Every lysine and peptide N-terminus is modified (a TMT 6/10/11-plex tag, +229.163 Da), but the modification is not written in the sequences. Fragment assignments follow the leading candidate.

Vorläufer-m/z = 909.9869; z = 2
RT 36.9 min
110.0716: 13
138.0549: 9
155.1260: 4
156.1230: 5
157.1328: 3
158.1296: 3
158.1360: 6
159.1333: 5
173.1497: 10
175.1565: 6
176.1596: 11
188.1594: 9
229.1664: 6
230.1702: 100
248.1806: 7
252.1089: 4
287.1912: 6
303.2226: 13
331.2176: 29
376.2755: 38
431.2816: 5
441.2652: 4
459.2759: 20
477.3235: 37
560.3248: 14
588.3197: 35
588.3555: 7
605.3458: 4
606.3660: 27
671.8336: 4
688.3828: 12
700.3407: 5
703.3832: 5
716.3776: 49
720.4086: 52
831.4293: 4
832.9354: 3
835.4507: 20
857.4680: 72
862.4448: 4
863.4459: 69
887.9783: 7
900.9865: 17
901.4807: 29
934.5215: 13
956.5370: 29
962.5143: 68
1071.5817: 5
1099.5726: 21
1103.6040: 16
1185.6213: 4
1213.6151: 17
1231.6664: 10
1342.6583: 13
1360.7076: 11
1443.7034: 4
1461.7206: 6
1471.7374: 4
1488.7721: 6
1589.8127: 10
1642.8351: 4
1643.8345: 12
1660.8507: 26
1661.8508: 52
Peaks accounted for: y1 (376.2755), y2 (477.3235), y3 (606.3660), y4 (720.4086), y5 (857.4680), y6 (956.5370), y7 (1103.6040), y8 (1231.6664), y9 (1360.7076), y10 (1488.7721), b1 (331.2176), b2 (459.2759), b3 (588.3197), b4 (716.3776), b5 (863.4459), b6 (962.5143), b7 (1099.5726), b8 (1213.6151), b9 (1342.6583), b9++ (671.8336), b10 (1443.7034), y3-H2O (588.3555), y4-NH3 (703.3832), y10-NH3 (1471.7374), b2-H2O (441.2652), a1 (303.2226), a2 (431.2816), a3 (560.3248), a4 (688.3828), a5 (835.4507), a6 (934.5215), a7 (1071.5817), a8 (1185.6213), parent-H2O++ (900.9865), parent-NH3++ (901.4807), internal HN (252.1089), immonium H (110.0716), cleaved tag (230.1702)
Best candidate: TQEQFVHNETK
Confidence: 99%
Share of listed intensity explained: 80% | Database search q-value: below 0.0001 | Measured neutral mass: 1817.959 Da | Order taken from the database: none

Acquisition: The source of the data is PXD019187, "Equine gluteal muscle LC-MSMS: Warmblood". Taxonomy: Equus caballus. Conditions of this sample: strain: Warmblood; material: gluteus medius muscle; mixed groups: myofibrillar myopathy and control horses in one TMT10 set; extract: RIPA buffer protein extract, tryptic peptides. Cleaved with trypsin. Tandem mass spectra were obtained on Q Exactive HF.